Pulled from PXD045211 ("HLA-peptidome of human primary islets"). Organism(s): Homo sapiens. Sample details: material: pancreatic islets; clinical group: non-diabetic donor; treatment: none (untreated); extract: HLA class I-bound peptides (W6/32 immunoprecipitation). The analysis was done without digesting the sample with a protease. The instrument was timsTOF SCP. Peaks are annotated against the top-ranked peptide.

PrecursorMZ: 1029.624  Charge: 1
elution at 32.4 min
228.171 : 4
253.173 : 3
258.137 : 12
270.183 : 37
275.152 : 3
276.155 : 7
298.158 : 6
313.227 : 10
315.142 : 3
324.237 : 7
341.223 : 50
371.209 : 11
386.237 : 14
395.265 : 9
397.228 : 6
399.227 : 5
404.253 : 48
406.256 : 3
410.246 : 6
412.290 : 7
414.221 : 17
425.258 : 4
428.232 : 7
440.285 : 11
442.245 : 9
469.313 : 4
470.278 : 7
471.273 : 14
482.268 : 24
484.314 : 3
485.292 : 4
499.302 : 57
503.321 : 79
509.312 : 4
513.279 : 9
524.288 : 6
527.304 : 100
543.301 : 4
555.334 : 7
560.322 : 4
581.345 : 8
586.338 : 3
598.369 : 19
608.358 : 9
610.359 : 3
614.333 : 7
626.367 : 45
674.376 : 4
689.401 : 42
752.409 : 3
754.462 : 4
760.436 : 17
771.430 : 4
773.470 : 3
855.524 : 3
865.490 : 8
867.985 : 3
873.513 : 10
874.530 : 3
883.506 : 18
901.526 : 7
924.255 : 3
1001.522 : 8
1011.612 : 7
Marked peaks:
* 276.155 = y2
* 404.253 = y3
* 503.321 = y4
* 689.401 = y5
* 760.436 = y6
* 873.513 = y7
* 270.183 = b3
* 341.223 = b4
* 527.304 = b5
* 626.367 = b6
* 754.462 = b7
* 883.506 = b8
* 386.237 = y3-18
* 855.524 = y7-18
* 608.358 = b6-18
* 865.490 = b8-18
* 313.227 = a4
* 499.302 = a5
* 598.369 = a6
* 1011.612 = prec-18
* 228.171 = internal-VK
* 371.209 = internal-LAW
* 470.278 = internal-VLAW
* 485.292 = internal-AWVK
* 543.301 = internal-WVKE
* 874.530 = y7 iso1
Peptide call: GVLAWVKEK, probability 99%
Modified residues: none
Chemical formula: C49H80N12O12
Calculated mass: 1028.6019 Da
Share of listed intensity explained: 71%
Backbone bonds with an ion: 7 of 8
Protein match: Interleukin-32 (IL32, P24001)
Neutral mass: 1028.617 Da
Residues whose order the peaks leave open: G1-V2